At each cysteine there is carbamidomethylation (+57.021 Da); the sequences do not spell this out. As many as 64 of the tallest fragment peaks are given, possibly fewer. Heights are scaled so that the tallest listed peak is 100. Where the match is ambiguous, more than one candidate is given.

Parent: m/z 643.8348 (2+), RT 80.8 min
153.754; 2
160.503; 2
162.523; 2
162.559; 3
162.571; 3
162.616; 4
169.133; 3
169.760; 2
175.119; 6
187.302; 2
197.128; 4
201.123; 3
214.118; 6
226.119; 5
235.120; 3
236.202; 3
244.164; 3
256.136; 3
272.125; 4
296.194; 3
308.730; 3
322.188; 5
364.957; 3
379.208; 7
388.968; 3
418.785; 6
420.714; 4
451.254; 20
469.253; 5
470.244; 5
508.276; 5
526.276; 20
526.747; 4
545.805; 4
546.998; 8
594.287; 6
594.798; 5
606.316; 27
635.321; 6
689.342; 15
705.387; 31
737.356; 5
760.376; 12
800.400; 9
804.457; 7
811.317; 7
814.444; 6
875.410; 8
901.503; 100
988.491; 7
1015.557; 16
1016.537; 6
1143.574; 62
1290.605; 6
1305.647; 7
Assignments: y1 +R at 175.119, y2 +F at 322.188, y3 +F at 469.253, y4 +H at 606.316, y5 +V at 705.387, y6 +V at 804.457, y7 +P at 901.503, y7(2+) at 451.254, y8 +N at 1015.557, y8(2+) at 508.276, b3 +GDV at 272.125, b8-H2O at 800.400, precursor-NH3(2+) at 635.321, int. PV-CO at 169.133, int. PV at 197.128, int. VN at 214.118
Shortlist:
- GDVNPVVHFFR, 0.99
Mods: none; Elemental formula: C60H87N17O15; Precursor error: -1.3 ppm; Matched intensity: 49%; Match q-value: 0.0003; From protein: Myelin basic protein (mbpa, A0A6P6RKG4); Residues: 63-73; Neutral mass: 1285.655 Da; Order not shown by the fragments: G1-V3

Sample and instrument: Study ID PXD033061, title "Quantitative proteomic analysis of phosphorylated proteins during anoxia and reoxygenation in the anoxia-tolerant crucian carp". The biological source of the sample is Carassius carassius. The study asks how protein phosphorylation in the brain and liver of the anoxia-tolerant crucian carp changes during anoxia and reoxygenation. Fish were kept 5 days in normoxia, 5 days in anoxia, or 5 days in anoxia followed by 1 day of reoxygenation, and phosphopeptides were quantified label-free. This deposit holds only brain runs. Recorded for this sample: material: brain; extract: phosphopeptides (TiO2 enrichment). For digestion, trypsin was used. Source instrument: Q Exactive.